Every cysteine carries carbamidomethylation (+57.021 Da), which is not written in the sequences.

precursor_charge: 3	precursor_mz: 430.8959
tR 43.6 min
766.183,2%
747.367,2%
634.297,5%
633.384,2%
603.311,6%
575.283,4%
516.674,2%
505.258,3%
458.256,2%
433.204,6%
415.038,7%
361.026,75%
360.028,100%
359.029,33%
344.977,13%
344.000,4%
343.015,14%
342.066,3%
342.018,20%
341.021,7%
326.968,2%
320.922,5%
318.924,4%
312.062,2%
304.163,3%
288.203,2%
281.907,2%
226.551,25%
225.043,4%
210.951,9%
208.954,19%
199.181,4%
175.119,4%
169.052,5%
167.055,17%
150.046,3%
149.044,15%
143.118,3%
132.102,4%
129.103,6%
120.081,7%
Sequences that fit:
* KLM(ox)ADLGIEER | 0.90
Error: +0.7 ppm
Matched intensity: 5%
Measured neutral mass: 1289.666 Da
Stretches of unproven order: K1-D5, G7-I8
Ion assignments:
175.119	y1+
304.163	y2+
433.204	y3+
603.311	y5+
575.283	b5+

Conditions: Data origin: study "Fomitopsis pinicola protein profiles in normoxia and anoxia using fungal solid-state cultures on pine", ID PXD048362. The sample is from Fomitopsis pinicola. Proteins were cut into peptides with trypsin. Analysis was carried out on Orbitrap Exploris 480.